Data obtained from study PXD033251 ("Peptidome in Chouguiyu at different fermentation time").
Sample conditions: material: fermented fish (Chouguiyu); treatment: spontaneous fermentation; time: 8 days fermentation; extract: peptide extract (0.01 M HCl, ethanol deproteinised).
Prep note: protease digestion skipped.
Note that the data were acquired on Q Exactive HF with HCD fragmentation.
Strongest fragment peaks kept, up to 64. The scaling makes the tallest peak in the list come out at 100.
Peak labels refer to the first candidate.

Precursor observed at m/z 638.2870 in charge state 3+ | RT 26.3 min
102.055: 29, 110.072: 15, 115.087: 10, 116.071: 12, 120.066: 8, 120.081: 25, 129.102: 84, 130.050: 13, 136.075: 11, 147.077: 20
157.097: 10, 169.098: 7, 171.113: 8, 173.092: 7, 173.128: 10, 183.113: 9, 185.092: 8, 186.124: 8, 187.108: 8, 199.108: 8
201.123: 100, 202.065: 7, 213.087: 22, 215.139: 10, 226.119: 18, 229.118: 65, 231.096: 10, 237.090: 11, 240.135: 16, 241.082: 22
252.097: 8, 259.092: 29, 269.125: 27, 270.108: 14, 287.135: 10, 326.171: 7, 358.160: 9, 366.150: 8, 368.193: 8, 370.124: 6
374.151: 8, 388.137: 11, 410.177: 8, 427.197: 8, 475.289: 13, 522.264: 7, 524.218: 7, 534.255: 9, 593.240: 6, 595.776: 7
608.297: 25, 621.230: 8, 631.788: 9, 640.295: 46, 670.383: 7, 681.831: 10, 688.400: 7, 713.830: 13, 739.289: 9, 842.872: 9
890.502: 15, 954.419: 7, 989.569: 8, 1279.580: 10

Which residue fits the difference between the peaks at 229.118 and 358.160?
The observed gap, 129.042, agrees with the residue mass of glutamate (E), 129.043.

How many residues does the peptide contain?
16 residues.

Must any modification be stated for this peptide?
Yes. On the peptide: oxidation on M15.

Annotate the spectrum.
102.06,immonium E
110.07,immonium H
120.08,immonium F
173.09,y2-CH4SO
201.12,a2
229.12,b2
237.09,y2
326.17,PDL internal
358.16,b3
366.15,HNN internal
370.12,EEE-H2O internal
374.15,y3
388.14,EEE internal
534.26,y9++
608.30,y11-CH4SO++
631.79,y11-NH3++
640.30,y11++
681.83,y12-CH4SO++
713.83,y12++
739.29,y6
842.87,y14++
954.42,y8
1279.58,y11

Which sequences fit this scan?
VEEEFPDLSKHNNHM(+15.99)A, 0.99

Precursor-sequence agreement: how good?
Using the theoretical m/z of 638.2880, one obtains an error of -1.5 ppm.